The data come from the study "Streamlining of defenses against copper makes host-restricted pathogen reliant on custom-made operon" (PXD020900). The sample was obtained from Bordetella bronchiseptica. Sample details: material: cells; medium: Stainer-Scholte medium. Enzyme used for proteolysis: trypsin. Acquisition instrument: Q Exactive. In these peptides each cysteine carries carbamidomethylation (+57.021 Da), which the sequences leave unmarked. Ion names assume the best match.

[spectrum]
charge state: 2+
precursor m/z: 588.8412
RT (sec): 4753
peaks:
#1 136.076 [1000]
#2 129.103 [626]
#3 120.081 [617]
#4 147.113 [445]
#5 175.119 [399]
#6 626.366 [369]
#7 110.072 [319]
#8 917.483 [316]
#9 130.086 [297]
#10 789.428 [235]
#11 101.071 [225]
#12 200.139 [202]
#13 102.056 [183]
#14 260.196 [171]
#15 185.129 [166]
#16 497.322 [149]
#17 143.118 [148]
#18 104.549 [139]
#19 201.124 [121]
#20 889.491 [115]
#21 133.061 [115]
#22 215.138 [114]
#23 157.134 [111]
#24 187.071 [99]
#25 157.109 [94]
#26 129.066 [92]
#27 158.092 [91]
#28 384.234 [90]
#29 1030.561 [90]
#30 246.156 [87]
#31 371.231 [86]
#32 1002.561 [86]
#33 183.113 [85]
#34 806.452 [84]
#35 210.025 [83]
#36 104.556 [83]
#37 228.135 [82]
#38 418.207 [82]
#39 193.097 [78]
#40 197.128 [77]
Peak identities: y1 at 147.113, y2 at 260.196, b3 at 384.234, b4 at 497.322, b5 at 626.366, b6 at 789.428, b7 at 917.483, b8 at 1030.561, y1-H2O at 129.103, y1-NH3 at 130.086, y3-NH3 at 371.231, y8-H2O at 1002.561, a7 at 889.491, internal-QV-CO at 200.139, internal-QV at 228.135, Imm-Q at 101.071, Imm-E at 102.056, Imm-Y at 136.076
Candidate peptides:
  RQVLEYQLK (high, 99%)
Chemical formula: C53H89N15O15
Precursor mass error: +1.3 ppm
Bond coverage: 6 of 8
From protein: 2-oxoacid:ferredoxin/flavodoxin oxidoreductase, gamma subunit (L490_4275, A0ABR4RJK6)
Protein positions: 354-362
Taxon: Bordetella bronchiseptica